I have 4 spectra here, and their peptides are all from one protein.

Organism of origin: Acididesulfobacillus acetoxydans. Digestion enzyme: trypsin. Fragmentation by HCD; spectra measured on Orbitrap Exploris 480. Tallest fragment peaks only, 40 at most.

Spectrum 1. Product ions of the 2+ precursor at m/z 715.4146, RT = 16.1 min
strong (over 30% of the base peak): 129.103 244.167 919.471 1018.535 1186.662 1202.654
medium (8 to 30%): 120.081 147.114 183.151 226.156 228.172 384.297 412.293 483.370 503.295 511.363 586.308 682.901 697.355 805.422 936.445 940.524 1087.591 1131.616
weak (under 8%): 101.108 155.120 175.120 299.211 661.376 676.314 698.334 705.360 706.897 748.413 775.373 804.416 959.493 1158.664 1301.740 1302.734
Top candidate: KVAIVNGSGGGFVPK (confidence 0.99)
Peak annotations:
a1	101.108
imm. F	120.081
y1-H2O	129.103
y1	147.114
y2-H2O	226.156
b2	228.172
y2	244.167
b3	299.211
a4	384.297
b4	412.293
a5	483.370
b5	511.363
y7	661.376
parent-NH3++	706.897
y8	748.413
y9	805.422
y10	919.471
b11	940.524
y11	1018.535
b12	1087.591
y12	1131.616
a13	1158.664
b13	1186.662
y13	1202.654
y14	1301.740
y14 13C	1302.734

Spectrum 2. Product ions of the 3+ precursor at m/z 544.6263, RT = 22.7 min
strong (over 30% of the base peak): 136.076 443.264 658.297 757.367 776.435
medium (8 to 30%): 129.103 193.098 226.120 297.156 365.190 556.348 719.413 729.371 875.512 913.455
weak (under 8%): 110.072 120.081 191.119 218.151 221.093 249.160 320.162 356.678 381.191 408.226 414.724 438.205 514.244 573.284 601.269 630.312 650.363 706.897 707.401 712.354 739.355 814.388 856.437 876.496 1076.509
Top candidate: GSVHGYGVVGYLPQAK (confidence 0.99)
Peak annotations:
imm. H	110.072
y1-H2O	129.103
imm. Y	136.076
GY-CO internal	193.098
y2	218.151
GY internal	221.093
b3-H2O	226.120
PQA internal	297.156
YGV internal	320.162
b4	381.191
y4	443.264
y5	556.348
b7	658.297
y6	719.413
a8	729.371
b8-H2O	739.355
b8	757.367
y7	776.435
b9	856.437
y8	875.512
b10	913.455

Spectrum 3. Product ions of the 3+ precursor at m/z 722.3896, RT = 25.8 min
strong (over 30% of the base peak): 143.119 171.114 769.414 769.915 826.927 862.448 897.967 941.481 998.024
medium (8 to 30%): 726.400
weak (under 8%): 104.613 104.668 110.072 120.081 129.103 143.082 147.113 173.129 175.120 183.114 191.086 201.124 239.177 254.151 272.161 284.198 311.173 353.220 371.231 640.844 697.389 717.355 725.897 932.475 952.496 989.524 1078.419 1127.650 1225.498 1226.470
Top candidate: AVLSAADSGLTARPYSPYGLR (confidence 0.99)
Peak annotations:
AA internal	143.082
a2	143.119
b2	171.114
LS-CO internal	173.129
y1	175.120
LS-H2O internal	183.114
LS internal	201.124
LSA-H2O internal	254.151
LSA internal	272.161
b3	284.198
b4-H2O	353.220
b4	371.231
y11++	640.844
y12++	697.389
y13++	725.897
y13++ 13C	726.400
y14++	769.414
y14++ 13C	769.915
y15++	826.927
y16++	862.448
y17++	897.967
y18-H2O++	932.475
y18++	941.481
y8	952.496
y19++	998.024

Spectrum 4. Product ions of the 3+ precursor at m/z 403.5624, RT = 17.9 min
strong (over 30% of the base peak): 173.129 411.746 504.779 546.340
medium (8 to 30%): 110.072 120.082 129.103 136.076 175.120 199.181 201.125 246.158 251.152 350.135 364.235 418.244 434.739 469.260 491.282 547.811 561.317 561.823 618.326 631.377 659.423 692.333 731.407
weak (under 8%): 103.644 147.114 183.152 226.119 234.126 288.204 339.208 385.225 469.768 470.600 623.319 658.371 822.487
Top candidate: SLADYLKKDR (confidence 0.99)
Peak annotations:
imm. Y	136.076
a2	173.129
y1	175.120
b2	201.125
ADY internal	350.135
y6++	411.746
y3	418.244
y7++	469.260
y8++	504.779
y4	546.340
y9++	561.317
y9++ 13C	561.823
y5	659.423
y6	822.487

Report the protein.
GTP cyclohydrolase 1 type 2 homolog (DEACI_4038, A0A8S0Y4T4).

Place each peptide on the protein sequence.
GSVHGYGVVGYLPQAK (245-260), AVLSAADSGLTARPYSPYGLR (271-291), KVAIVNGSGGGFVPK (302-316), SLADYLKKDR (360-369).

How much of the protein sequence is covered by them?
62 of 388 residues, which is 16%.